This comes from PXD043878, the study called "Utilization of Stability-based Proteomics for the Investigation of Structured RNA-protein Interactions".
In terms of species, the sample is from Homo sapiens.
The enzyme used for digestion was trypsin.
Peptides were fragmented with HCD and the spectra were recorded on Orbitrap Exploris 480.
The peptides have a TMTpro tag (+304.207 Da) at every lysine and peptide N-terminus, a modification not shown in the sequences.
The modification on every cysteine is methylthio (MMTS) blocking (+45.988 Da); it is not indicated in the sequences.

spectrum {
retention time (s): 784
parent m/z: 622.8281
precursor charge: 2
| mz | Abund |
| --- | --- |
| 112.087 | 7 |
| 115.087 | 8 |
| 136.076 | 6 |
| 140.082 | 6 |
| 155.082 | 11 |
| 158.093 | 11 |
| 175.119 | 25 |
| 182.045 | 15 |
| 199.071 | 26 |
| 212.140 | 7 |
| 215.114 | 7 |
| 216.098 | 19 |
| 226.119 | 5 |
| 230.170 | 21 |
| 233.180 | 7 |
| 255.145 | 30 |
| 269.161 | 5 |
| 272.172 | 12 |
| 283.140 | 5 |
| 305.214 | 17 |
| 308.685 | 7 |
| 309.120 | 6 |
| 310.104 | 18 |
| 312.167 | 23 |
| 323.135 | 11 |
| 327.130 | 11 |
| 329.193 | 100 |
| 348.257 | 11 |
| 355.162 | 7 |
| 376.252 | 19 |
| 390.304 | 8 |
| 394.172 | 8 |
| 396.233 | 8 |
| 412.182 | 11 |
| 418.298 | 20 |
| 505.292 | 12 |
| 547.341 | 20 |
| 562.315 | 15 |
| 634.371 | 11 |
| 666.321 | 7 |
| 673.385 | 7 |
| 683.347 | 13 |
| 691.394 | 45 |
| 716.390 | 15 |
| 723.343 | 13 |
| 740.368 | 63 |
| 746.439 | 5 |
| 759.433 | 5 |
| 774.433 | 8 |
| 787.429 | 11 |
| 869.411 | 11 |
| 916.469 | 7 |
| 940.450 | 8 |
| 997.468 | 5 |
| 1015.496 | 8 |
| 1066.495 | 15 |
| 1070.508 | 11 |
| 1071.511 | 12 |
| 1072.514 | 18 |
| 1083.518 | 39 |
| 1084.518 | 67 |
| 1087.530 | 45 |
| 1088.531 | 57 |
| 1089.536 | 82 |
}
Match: AEGPGAEGPR, probability 99%
PTMs: only the fixed ones; Elemental formula: C46[13C]7H86N14[15N]2O18; Mass error: -5.2 ppm; Explained intensity: 40%; Backbone bonds with an ion: 8 of 9; Source protein: Transcription intermediary factor 1-beta (TRIM28, Q13263); Location: 582-591; Observed mass: 1243.642 Da; Stretches of unproven order: P4-G5
Fragment annotation: imm. R-NH3 = 112.087; y1-NH3 = 158.093; y1 = 175.119; PGA internal = 226.119; y2-NH3 = 255.145; y2 = 272.172; GPGA internal = 283.140; cleaved tag = 305.214; y3-NH3 = 312.167; y3 = 329.193; a1 = 348.257; PGAE internal = 355.162; b1 = 376.252; PGAEG internal = 412.182; b2 = 505.292; b3 = 562.315; y7-NH3 = 666.321; y7 = 683.347; b5 = 716.390; y8-NH3 = 723.343; y8 = 740.368; a6 = 759.433; b6 = 787.429; y9 = 869.411; b7 = 916.469